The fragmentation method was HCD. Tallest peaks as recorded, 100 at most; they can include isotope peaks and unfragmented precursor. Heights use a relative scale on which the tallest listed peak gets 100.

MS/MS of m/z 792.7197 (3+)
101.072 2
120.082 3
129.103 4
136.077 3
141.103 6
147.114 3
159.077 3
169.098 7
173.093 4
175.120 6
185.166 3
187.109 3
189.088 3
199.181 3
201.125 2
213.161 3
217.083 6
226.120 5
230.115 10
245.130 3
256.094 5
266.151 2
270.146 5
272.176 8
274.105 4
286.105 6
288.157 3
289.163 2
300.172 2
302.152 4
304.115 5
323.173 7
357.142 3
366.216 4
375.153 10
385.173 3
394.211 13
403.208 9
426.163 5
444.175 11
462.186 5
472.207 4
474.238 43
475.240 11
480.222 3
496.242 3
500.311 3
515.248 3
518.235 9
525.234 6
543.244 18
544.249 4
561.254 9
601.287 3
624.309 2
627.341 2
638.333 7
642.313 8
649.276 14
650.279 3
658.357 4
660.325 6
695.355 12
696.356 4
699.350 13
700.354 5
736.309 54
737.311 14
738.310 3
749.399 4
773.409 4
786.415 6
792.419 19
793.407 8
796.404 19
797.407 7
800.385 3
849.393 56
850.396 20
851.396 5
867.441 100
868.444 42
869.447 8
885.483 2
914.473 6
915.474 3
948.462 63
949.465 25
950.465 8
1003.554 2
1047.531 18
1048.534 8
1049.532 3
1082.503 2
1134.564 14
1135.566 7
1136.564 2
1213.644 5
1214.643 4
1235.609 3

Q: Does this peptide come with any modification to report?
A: No, there is none to report.

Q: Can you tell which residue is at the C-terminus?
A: Arginine, written R.

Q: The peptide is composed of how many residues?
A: Number of residues: 21.

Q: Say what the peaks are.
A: 175.120 = y1 +R; 289.163 = y2 +N; 403.208 = y3 +N; 518.235 = y4 +D; 649.276 = y5 +M; 736.309 = y6 +S; 849.393 = y7 +L; 948.462 = y8 +V; 1047.531 = y9 +V; 1134.564 = y10 +S; 1235.609 = y11 +T; 201.125 = b2 +LS; 270.146 = int(TSV-H2O); 286.105 = int(SDT-H2O); 288.157 = int(TSV); 304.115 = int(SDT); 101.072 = imm Q; 650.279 = y5 M+1; 737.311 = y6 M+1; 738.310 = y6 M+2; 850.396 = y7 M+1; 851.396 = y7 M+2; 949.465 = y8 M+1; 950.465 = y8 M+2; 1048.534 = y9 M+1; 1049.532 = y9 M+2; 1135.566 = y10 M+1; 1136.564 = y10 M+2

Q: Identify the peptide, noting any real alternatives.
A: LSQMQTHISDTSVVLSMDNNR
Confidence: almost certain

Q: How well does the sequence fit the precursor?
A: Against the calculated m/z of 792.7143, the error is +6.9 ppm.

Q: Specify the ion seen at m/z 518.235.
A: Ion: y4. m/z: 518.235. Corresponds to the last 4 residues (DNNR), charge 1+.